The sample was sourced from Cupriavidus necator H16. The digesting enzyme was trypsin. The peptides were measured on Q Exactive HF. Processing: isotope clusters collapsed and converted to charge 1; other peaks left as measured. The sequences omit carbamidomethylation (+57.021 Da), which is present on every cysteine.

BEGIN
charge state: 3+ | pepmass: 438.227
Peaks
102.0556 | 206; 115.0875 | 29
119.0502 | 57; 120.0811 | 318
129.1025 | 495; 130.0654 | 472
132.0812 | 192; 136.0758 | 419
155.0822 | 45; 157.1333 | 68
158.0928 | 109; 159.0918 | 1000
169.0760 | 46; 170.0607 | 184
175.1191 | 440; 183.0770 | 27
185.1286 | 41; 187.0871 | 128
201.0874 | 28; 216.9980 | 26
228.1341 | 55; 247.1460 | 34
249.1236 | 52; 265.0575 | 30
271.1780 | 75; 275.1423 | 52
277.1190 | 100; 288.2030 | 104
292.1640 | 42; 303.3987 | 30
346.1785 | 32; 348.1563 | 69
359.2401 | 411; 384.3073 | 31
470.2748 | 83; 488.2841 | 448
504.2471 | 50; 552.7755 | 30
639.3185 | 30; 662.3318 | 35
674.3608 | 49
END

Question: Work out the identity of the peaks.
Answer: 102.0556 (immonium E); 120.0811 (immonium F); 136.0758 (immonium Y); 157.1333 (int AL-CO); 158.0928 (y1-NH3); 159.0918 (immonium W); 175.1191 (y1); 183.0770 (int EA-H2O); 185.1286 (int AL); 201.0874 (int EA); 249.1236 (int FE-CO); 271.1780 (y2-NH3); 275.1423 (b2-NH3); 277.1190 (int FE); 288.2030 (y2); 292.1640 (b2); 348.1563 (int FEA); 359.2401 (y3); 470.2748 (y4-H2O); 488.2841 (y4); 639.3185 (b5); 674.3608 (y5)

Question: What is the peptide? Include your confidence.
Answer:
* YKFEAWEALR 99%